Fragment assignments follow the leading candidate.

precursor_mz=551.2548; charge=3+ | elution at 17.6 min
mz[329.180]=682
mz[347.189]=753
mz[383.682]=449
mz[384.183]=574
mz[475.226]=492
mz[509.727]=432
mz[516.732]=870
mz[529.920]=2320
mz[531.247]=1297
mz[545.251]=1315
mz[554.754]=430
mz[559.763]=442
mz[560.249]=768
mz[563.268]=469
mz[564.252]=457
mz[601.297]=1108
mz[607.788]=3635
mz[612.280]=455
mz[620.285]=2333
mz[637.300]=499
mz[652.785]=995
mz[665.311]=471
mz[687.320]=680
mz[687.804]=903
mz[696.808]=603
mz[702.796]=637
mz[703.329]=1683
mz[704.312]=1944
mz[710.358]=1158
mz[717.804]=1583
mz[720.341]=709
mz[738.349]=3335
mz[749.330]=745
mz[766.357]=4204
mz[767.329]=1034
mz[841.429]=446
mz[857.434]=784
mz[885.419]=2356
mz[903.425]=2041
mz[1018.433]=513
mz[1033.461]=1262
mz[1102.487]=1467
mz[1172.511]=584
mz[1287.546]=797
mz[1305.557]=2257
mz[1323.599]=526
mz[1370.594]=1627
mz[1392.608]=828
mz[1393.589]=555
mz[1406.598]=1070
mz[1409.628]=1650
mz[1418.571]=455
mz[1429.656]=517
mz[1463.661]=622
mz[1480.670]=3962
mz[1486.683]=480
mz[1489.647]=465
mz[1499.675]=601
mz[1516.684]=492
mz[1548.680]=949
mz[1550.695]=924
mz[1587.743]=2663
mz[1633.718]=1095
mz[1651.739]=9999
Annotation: y3 = 347.189 | y6 = 620.285 | y7 = 767.329 | y13 = 1550.695 | b5 = 601.297 | b6 = 738.349 | b7 = 885.419 | b8(2+) = 516.732 | b9(2+) = 560.249 | b11 = 1305.557 | b12(2+) = 717.804 | y3-18 = 329.180 | y7-64 = 703.329 | y9-18 = 1033.461 | y10-64 = 1102.487 | y11-18(2+) = 652.785 | b6-18 = 720.341 | b10-18 = 1172.511 | b11-18 = 1287.546 | b12-64 = 1370.594 | a6 = 710.358 | a7 = 857.434 | precursor-64(3+) = 529.920 | precursor-18(3+) = 545.251 | precursor = 1651.739
Leading candidate: TLDRDHFM[Oxidation]SADEAK (confidence 99%)
Modifications: oxidation on M8
Calculated mass: 1650.7308 Da
Precursor error: +7.1 ppm
Intensity explained: 52%
Cleavages seen: 8 of 13
Protein: ATP-dependent Clp protease proteolytic subunit (clpP, B8GX16)
Observed mass: 1650.743 Da

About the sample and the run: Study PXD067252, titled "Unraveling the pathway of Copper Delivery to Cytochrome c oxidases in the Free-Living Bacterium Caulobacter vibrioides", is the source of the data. This one is from Caulobacter vibrioides NA1000. Conditions of this sample: strain: NA1000; material: whole cells. Enzymatic digestion was performed using trypsin. Tandem mass spectra were obtained on timsTOF Pro.